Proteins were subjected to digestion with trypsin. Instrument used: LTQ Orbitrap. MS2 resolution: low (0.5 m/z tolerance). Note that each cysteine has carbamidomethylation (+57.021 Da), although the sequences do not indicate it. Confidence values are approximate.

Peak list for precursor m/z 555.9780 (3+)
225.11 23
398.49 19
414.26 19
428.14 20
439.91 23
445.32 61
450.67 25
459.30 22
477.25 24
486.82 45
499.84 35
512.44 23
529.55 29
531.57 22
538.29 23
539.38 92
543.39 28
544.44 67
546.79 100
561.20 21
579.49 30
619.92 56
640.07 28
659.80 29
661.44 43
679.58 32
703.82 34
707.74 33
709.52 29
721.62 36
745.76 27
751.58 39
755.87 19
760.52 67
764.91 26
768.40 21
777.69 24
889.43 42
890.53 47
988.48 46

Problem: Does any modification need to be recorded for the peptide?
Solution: No, none.

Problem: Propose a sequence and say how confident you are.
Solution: HSAGLLVVGSHGYGAIK
Probability: 99%
Runners-up: n/a

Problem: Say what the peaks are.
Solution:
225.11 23 b2
398.49 19 ?
414.26 19 ?
428.14 20 ?
439.91 23 ?
445.32 61 y9++
450.67 25 ?
459.30 22 ?
477.25 24 ?
486.82 45 ?
499.84 35 ?
512.44 23 ?
529.55 29 ?
531.57 22 ?
538.29 23 ?
539.38 92 ?
543.39 28 ?
544.44 67 y11++
546.79 100 ?
561.20 21 ?
579.49 30 b6
619.92 56 ?
640.07 28 b13++
659.80 29 ?
661.44 43 ?
679.58 32 ?
703.82 34 b15++
707.74 33 ?
709.52 29 ?
721.62 36 y15++
745.76 27 ?
751.58 39 b16-H2O++
755.87 19 ?
760.52 67 b16++
764.91 26 y16++
768.40 21 ?
777.69 24 b8
889.43 42 y9
890.53 47 ?
988.48 46 y10

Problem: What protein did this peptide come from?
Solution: Os07g0673400 protein (P0470D12.142-1, Q0D3Q2), residues 120 to 136.

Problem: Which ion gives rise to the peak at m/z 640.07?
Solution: The peak at m/z 640.07 belongs to b13++, i.e. the first 13 residues (HSAGLLVVGSHGY), charge 2+.

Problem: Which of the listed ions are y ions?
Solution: y9, y10, y11, y15 and y16.